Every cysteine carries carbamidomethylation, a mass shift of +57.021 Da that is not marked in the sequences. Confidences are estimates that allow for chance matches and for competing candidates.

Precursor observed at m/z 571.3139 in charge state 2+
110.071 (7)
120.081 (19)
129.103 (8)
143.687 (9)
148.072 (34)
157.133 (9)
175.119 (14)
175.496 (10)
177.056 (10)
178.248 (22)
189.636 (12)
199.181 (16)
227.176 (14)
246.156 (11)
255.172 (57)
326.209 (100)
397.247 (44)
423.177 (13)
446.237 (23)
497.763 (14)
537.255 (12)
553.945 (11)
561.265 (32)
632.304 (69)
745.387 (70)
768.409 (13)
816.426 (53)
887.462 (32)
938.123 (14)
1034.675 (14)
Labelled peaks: 326.209 [b3]; 745.387 [y7]; 632.304 [y6]; 255.172 [b2]; 816.426 [y8]; 397.247 [b4]; 887.462 [y9]; 561.265 [y5]; 446.237 [y4]; 227.176 [a2]; 175.119 [y1]; 246.156 [y2]
Hits:
#1 [Formyl]-LIAALADAEAR (confidence 0.90)
PTMs: formylation on the N-terminus
Elemental formula: C49H84N14O17
Theoretical neutral mass: 1140.6139 Da
Precursor mass error: -0.6 ppm
Intensity explained: 68%
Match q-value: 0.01
Neutral mass: 1140.613 Da
Residues the ladder does not order: L1-I2, A8-E9

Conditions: The material is from Caenorhabditis elegans. The protease here was trypsin. Instrument and fragmentation method: Orbitrap Fusion Lumos, HCD.